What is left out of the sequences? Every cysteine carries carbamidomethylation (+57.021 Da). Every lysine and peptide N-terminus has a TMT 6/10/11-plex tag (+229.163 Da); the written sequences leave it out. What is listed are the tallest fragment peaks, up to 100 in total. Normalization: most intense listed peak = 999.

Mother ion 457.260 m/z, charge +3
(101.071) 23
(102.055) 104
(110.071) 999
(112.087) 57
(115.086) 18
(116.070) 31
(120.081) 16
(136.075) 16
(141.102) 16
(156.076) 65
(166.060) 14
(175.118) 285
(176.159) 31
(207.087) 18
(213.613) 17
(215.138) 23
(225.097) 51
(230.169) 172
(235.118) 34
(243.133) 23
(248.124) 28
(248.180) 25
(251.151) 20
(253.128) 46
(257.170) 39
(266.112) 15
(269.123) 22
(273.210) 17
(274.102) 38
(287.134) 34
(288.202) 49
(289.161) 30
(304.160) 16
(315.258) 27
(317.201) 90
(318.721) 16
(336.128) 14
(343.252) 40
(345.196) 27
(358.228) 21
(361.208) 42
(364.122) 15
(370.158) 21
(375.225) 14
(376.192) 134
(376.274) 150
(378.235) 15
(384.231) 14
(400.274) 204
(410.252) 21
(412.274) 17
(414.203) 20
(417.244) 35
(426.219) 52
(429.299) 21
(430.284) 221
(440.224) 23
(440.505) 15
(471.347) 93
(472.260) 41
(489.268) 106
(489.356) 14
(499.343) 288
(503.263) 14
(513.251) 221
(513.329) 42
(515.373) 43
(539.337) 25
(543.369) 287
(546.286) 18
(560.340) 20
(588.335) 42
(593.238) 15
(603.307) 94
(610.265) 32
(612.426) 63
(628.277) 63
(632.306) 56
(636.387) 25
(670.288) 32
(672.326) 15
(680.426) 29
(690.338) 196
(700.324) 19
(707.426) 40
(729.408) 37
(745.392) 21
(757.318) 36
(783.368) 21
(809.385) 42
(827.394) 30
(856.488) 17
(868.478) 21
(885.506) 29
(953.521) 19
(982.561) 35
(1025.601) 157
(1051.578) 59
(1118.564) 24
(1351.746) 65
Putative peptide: SILHSGEIER (99%)
Modifications: only the fixed ones
Chemical formula: C56[13C]4H101N16[15N]O19
Monoisotopic mass: 1368.7564 Da
Backbone bonds with an ion: 9 of 9
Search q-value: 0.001
Protein match: Pre-mRNA-splicing factor CWC22 homolog (NEMVEDRAFT_v1g139133, A7SZG3)
Residues: 85-94
Organism: Nematostella vectensis
Precursor neutral mass: 1368.758 Da
Order not fixed by the main ion series: none
Fragment annotation: imm(E) (102.055), imm(H) (110.071), imm(R-NH3) (112.087), y(1) (175.118), int. HS-H2O (207.087), int. EI-CO (215.138), int. HS (225.097), cleaved tag (230.169), int. EI (243.133), int. LH (251.151), int. SGE (274.102), y(2)-NH3 (287.134), y(2) (304.160), b(1) (317.201), b(5)-H2O++ (375.225), b(5)++ (384.231), b(2)-H2O (412.274), y(7)++ (414.203), y(3) (417.244), b(2) (430.284), a(3) (515.373), b(3) (543.369), y(4) (546.286), y(5) (603.307), y(6)-H2O (672.326), b(4) (680.426), y(6) (690.338), y(7)-H2O (809.385), y(7) (827.394), b(7) (953.521)

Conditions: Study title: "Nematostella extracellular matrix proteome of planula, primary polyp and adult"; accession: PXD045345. Species of origin: Nematostella vectensis. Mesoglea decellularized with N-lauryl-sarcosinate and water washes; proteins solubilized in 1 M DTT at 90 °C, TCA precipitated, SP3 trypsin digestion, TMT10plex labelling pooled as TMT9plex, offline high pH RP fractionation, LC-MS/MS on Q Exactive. The sample: material: decellularized mesoglea (extracellular matrix). Protein cleavage by trypsin. Analysis was carried out on Q Exactive.